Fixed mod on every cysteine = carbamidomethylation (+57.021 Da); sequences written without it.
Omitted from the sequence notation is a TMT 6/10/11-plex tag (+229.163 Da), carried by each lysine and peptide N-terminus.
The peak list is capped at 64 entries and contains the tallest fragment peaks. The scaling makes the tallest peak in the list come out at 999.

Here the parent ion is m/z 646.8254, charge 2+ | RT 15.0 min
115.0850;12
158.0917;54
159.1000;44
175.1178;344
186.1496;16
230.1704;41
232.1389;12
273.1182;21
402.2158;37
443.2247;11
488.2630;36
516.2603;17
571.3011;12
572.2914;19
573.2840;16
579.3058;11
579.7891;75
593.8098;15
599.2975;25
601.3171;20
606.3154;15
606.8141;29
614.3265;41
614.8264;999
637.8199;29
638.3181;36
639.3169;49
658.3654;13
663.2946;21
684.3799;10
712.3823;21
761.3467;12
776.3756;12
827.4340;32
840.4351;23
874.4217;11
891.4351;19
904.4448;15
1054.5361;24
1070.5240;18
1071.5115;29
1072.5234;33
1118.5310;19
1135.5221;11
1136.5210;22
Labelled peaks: 158.09 -> y1-NH3 | 175.12 -> y1 | 230.17 -> whole tag | 273.12 -> y2-NH3 | 402.22 -> b2 | 488.26 -> a3 | 516.26 -> b3 | 599.30 -> b4-CH4SO | 614.83 -> prec-CH4SO 2+ | 637.82 -> prec-H2O 2+ | 638.32 -> prec-NH3 2+ | 663.29 -> b4 | 712.38 -> b5-CH4SO | 776.38 -> b5 | 827.43 -> y7-CH4SO | 840.44 -> b6-CH4SO | 874.42 -> y7-NH3 | 891.44 -> y7 | 904.44 -> b6 | 1054.54 -> b8-CH4SO | 1118.53 -> b8
Peptide matches:
* GDNM(ox)LQVDR - very high
PTMs: oxidation on M4 | Calculated mass: 1291.6393 Da | Mass error: -2.4 ppm | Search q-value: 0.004

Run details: Experimental condition: organism: Haematococcus pluvialis; material: extracellular vesicles from culture medium; treatment: high light (350 µmol/m2/s) and sodium acetate (45 mM) stress; extract: exosome protein extraction kit, tryptic peptides; method: TMT labelling, HPLC fractionation, LC-MS/MS. Proteins were proteolysed with trypsin.